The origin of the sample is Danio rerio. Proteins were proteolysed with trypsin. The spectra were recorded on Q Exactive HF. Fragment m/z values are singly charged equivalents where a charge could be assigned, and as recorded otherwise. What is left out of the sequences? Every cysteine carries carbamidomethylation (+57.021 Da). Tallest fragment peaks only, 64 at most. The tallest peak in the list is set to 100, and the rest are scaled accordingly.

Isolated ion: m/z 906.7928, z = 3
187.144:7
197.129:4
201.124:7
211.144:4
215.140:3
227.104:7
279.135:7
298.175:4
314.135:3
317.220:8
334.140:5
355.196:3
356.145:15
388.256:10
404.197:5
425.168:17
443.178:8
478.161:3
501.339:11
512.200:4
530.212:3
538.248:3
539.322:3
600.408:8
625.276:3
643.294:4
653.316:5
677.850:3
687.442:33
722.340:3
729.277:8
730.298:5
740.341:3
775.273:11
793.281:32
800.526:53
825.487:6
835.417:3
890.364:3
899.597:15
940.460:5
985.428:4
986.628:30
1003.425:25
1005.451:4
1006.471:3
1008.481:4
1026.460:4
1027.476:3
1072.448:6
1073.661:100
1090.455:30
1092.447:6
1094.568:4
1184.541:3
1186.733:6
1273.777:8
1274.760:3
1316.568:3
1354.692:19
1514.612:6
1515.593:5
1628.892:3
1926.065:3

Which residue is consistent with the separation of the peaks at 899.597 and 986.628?
A difference of 87.031 is observed; it matches serine (S), residue mass 87.032.

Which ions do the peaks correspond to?
317.220 [y3], 388.256 [y4], 501.339 [y5], 600.408 [y6], 687.442 [y7], 800.526 [y8], 899.597 [y9], 986.628 [y10], 1073.661 [y11], 1186.733 [y12], 1273.777 [y13], 1628.892 [y16], 1926.065 [y19], 478.161 [b5], 793.281 [b8], 1003.425 [b10], 1090.455 [b11], 1316.568 [b13], 775.273 [b8-18], 985.428 [b10-18], 1026.460 [b11-64], 1072.448 [b11-18], 1514.612 [b15-18], 201.124 [internal LS], 211.144 [internal PL], 227.104 [internal PE], 298.175 [internal PLS], 314.135 [internal SPE], 356.145 [internal PEE], 443.178 [internal SPEE], 643.294 [internal PEESIS], 653.316 [internal PLSPEE]

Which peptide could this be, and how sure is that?
TDM(ox)GGPM(ox)APLSPEESISSVLSVIAGLK
Match confidence: firm
Close rivals: none

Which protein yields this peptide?
Uncharacterized protein LOC550490 (zgc:86794, Q568E7), residues 212 to 238.

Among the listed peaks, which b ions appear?
b5, b8, b10, b11 and b13.

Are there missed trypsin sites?
Count: 0.